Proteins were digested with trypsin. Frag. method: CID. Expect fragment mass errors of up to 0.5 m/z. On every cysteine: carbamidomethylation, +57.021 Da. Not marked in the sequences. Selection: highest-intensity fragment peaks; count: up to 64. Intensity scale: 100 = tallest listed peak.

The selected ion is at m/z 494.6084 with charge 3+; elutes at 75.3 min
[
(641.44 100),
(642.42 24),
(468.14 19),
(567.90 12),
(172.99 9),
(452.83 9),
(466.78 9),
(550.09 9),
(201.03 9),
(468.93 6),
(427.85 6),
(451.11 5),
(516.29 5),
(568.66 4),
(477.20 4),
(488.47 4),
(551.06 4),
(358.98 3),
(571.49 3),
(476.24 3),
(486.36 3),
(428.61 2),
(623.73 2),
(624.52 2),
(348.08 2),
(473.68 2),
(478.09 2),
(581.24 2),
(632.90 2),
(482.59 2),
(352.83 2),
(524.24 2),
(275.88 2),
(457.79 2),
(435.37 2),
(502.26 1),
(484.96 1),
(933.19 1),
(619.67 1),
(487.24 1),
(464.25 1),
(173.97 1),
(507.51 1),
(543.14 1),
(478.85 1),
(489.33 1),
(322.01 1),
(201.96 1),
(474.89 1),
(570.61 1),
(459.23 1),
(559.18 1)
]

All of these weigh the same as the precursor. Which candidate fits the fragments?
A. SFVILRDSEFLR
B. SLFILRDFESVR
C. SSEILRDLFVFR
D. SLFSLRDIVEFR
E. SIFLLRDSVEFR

Answer D: SLFSLRDIVEFR.

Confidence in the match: firm
Peak assignments:
y10^2: 641.44
y7^2: 468.14
y9^2: 567.90
a2: 172.99
b8^2: 466.78
y4: 550.09
b2: 201.03
y10^3: 427.85
y3: 451.11
b9^2: 516.29
y4 13C: 551.06